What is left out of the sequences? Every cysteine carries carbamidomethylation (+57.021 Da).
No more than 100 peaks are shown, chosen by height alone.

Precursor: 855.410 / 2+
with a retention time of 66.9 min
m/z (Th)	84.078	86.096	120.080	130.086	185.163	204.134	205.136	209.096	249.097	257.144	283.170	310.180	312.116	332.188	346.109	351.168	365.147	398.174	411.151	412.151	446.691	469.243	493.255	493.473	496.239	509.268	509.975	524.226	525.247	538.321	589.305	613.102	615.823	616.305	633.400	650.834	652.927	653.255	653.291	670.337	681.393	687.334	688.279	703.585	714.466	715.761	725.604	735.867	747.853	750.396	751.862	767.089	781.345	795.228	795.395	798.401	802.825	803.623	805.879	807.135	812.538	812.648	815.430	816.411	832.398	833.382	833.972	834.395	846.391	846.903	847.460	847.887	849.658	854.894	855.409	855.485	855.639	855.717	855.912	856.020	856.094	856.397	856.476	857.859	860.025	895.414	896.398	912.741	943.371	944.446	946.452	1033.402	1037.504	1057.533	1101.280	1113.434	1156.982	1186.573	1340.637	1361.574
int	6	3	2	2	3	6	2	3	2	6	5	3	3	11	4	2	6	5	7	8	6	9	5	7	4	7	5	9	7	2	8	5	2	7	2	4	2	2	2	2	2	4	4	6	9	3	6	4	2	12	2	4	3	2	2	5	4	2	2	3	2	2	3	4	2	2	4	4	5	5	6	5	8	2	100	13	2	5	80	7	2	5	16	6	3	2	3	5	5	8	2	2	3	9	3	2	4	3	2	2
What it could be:
- (pyro)-QPSDLELEQAFHQGK (0.99)
Mods: cyclisation to pyroglutamate on the N-terminus
Theoretical neutral mass: 1708.8057 Da
Bonds covered: 10 of 14
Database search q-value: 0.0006
Observed mass: 1708.805 Da
Stretches of unproven order: Q1-P2, S3-D4, Q9-A10, G14-K15
Peak assignments:
- y2 +GK, 204.134
- y3 +Q, 332.188
- y4 +H, 469.243
- y5 +F, 616.305
- y7 +QA, 815.430
- y8 +E, 944.446
- y9 +L, 1057.533
- y10 +E, 1186.573
- b2 +(pyro)-QP, 209.096
- b4 +SD, 411.151
- b5 +L, 524.226
- b8 +ELE, 895.414
- y1-17, 130.086
- y6-17, 670.337
- y7-17, 798.401
- b12-17, 1361.574
- a5, 496.239
- p-18^2, 846.391
- immonium L/I, 86.096
- immonium F, 120.080
- y2 isotope, 205.136

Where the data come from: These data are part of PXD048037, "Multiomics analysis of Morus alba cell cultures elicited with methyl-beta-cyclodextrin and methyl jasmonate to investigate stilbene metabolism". The biological material was derived from Morus alba. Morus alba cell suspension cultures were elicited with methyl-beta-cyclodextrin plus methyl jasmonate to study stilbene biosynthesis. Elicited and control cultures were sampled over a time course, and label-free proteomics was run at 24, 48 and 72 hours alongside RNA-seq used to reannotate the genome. Conditions of this sample: material: suspension culture cells; extract: total protein, phenol extraction, tryptic digest. Cleavage enzyme: trypsin. Acquisition: CID on 6550 iFunnel Q-TOF LC/MS.